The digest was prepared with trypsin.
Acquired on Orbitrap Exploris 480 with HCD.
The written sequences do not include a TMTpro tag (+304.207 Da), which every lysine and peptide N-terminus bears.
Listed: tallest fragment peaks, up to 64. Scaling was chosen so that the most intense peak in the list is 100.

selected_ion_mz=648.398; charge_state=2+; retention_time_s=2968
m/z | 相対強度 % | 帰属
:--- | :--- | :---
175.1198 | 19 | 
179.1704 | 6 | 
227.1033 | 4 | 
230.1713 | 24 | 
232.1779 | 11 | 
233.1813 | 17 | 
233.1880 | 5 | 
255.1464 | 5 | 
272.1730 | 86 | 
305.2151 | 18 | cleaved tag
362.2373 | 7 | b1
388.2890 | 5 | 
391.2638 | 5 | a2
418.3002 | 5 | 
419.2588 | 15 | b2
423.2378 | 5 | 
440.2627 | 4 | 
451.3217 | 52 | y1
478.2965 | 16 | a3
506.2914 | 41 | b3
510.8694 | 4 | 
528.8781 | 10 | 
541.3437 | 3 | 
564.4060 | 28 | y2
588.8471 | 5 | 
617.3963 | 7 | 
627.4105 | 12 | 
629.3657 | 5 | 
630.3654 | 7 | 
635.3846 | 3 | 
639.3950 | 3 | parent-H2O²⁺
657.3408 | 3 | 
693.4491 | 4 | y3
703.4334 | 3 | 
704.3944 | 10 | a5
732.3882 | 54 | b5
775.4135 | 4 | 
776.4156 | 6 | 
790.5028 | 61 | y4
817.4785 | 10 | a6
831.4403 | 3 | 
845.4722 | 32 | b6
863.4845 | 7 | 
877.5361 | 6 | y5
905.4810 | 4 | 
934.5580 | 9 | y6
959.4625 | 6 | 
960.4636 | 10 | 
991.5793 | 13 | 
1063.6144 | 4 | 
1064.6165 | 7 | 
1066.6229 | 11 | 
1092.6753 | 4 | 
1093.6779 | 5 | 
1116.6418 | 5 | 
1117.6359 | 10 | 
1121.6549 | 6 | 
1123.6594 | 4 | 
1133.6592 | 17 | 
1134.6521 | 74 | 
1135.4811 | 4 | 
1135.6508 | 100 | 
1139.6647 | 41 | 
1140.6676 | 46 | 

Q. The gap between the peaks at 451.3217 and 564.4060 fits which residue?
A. Between the peaks lies a gap of 113.0843, matching leucine or isoleucine (L/I), for which the residue mass is 113.0841.

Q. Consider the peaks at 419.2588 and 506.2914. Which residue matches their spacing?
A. The gap equals 87.0326 and corresponds to serine (S), which has a residue mass of 87.0320.

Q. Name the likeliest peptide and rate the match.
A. GGSPEIK
Estimated confidence: 0.99

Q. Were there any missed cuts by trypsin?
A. Zero missed sites.

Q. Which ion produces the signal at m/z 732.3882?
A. m/z 732.3882 represents b5, namely the first 5 residues (GGSPE), charge 1+.